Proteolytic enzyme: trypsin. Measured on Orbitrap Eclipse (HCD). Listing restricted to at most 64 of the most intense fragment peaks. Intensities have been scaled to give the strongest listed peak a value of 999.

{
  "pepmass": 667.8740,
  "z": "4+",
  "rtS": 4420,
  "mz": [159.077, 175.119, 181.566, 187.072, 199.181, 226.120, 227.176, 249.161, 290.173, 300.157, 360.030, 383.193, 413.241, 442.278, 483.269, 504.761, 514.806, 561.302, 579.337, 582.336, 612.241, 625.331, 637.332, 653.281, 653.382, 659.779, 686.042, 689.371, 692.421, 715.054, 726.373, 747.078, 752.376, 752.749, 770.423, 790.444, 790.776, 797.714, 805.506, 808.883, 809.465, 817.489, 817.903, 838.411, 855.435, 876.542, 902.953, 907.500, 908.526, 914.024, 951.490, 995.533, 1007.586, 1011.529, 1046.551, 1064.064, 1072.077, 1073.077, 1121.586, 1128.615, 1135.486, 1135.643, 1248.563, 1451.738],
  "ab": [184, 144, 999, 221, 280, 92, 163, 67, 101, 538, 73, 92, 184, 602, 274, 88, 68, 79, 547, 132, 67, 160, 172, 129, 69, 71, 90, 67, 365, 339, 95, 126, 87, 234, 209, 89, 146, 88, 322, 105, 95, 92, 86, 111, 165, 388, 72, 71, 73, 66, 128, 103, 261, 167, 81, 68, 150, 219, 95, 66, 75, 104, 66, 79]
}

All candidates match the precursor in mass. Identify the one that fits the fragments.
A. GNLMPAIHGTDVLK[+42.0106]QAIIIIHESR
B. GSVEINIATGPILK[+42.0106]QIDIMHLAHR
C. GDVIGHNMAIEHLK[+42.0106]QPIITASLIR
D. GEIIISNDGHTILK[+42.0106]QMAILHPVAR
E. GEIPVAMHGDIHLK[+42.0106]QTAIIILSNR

(D)

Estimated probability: 0.99
Peaks accounted for:
a2 159.077
y1 175.119
b2 187.072
internal II-CO 199.181
internal II 227.176
y5^2 290.173
b3 300.157
b4 413.241
y4 442.278
y5 579.337
y11^2 653.382
y18^3 686.042
y6 692.421
y19^3 715.054
y20^3 752.749
y21^3 790.444
y21^3 isotope 790.776
y7 805.506
y8 876.542
y16^2 914.024
y9 1007.586
y19^2 1072.077
y20^2 1128.615
y10 1135.643